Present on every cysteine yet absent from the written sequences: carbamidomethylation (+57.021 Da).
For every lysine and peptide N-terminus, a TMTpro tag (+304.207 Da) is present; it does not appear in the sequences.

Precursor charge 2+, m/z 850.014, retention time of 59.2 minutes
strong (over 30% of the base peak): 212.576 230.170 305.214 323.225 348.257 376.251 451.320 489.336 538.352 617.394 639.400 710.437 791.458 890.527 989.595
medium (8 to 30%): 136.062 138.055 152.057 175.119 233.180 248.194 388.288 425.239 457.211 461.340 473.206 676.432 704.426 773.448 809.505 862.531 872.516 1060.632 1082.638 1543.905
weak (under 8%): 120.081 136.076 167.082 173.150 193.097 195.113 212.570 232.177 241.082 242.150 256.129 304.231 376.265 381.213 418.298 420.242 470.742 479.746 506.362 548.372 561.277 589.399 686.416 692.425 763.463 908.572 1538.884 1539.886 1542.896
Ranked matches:
  ALQSSVVATSK, 99%
Modifications: only the fixed ones
Theoretical neutral mass: 1698.0173 Da
Bonds covered: 10 of 10
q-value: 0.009
From protein: Pinin (Pnn, O35691)
Location: 111-121
Termini: one end was not made by the enzyme
What each peak is: 376.25 b1; 305.21 tag ion; 489.34 b2; 451.32 y1; 617.39 b3; 710.44 y4; 538.35 y2; 890.53 b6; 639.40 y3; 791.46 b5; 348.26 a1; 989.60 b7; 872.52 b6-H2O; 773.45 b5-H2O; 809.51 y5; 704.43 b4; 1060.63 b8; 862.53 a6; 1082.64 y8; 461.34 a2; 676.43 a4; 589.40 a3; 763.46 a5; 908.57 y6; 692.43 y4-H2O; 242.15 LQ internal; 686.42 b4-H2O

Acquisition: The sample was sourced from Mus musculus. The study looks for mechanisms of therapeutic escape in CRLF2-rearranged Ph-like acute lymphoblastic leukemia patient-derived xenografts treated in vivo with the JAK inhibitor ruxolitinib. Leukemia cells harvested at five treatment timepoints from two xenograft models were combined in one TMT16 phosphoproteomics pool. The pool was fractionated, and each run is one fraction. Cells were lysed, digested, desalted and labelled with TMT16, then pooled. The pool was separated by high-pH HPLC into 40 fractions concatenated to 20. Phosphopeptides were enriched with TiO2 and analysed on a Q Exactive HF. Recorded for this sample: run type: fraction series; material: leukemia cells from xenograft; health: CRLF2-rearranged Ph-like B-cell acute lymphoblastic leukemia; treatment: ruxolitinib in vivo; extract: TiO2 phosphopeptide enrichment; mixed channels: ruxolitinib 0, 3, 7, 28, 56 days in two xenograft models; fraction: 19. Digest: trypsin. Peptides were fragmented with HCD and the spectra were recorded on Q Exactive HF.